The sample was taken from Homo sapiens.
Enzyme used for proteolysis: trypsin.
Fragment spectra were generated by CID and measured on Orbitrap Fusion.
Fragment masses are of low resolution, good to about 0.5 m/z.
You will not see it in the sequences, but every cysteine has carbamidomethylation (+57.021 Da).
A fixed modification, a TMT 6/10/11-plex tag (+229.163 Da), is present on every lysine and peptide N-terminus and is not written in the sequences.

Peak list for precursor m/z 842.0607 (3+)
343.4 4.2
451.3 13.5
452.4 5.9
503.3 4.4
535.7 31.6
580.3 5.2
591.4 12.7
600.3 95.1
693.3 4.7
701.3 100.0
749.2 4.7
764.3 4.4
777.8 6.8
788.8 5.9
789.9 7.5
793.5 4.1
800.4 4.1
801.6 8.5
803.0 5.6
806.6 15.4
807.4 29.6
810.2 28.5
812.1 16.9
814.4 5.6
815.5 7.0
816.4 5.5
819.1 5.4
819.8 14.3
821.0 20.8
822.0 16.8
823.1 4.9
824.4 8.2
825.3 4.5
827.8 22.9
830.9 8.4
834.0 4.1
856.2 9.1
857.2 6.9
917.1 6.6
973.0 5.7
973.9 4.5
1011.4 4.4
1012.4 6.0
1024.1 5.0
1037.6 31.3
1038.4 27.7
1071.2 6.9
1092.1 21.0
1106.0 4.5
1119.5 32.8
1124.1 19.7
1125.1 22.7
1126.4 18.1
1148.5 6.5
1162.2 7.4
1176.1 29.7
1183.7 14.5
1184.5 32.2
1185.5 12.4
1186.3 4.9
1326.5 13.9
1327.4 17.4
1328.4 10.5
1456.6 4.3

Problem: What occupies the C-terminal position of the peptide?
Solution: R = arginine.

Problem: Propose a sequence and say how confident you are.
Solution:
1. LCTCGTSDSDEGRYIEYIR, probability 99%

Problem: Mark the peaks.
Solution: y11^2 (701.3) | y9^2 (600.3) | y8^2 (535.7) | b16^2 (1037.6) | b5 (821.0) | b8 (1124.1) | b10 (1326.5) | y3 (451.3) | y6 (856.2) | y13^2 (801.6) | y7 (1012.4) | b15^2 (973.0) | y12-18^2 (749.2) | y5 (693.3) | y17^2 (1011.4) | b4 (764.3)

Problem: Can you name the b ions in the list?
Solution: b4, b5, b8, b10, b15 and b16.

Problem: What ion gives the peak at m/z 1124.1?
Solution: The signal at m/z 1124.1 corresponds to b8, namely the first 8 residues (LCTCGTSD), charge 1+.